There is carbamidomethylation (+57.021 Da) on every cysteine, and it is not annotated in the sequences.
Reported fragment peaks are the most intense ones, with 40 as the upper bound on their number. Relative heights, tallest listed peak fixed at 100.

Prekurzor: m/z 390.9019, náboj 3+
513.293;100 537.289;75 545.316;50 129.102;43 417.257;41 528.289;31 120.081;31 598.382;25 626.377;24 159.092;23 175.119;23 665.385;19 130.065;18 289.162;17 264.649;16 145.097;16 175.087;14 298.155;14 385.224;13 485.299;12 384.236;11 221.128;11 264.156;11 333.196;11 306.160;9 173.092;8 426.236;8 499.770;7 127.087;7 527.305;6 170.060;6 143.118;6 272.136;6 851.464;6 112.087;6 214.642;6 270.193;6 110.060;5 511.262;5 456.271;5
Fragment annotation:
513.293,b4
545.316,y4
417.257,y3
528.289,y4-NH3
598.382,a5
626.377,b5
159.092,imm W
175.119,y1
289.162,y2
264.649,y4-NH3(2+)
385.224,p-NH3(3+)
485.299,a4
127.087,b2-NH3(2+)
527.305,y4-H2O
272.136,y2-NH3
112.087,imm R-NH3
270.193,b2
456.271,b3
Sequence: RLWGIQKNR
P(correct): 99%
Runners-up: none
Molecular formula: C52H87N19O12
Error: +4.9 ppm
Bonds covered: 7 of 8
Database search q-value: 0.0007
Observed mass: 1169.684 Da
Order not fixed by the main ion series: R1-L2

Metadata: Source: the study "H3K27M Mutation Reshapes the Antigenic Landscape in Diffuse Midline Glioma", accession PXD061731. This one is from Homo sapiens. Sample details: strain: BT245; material: cells; genotype: H3K27M knockout (mutant H3F3A allele disrupted); health: diffuse midline glioma, H3K27-altered; treatment: untreated; medium: tumour stem medium; extract: HLA class I immunoprecipitation (W6/32). Protease treatment was omitted before the peptides were measured. Mass spectrometer: Orbitrap Exploris 480. Fragmentation method: HCD.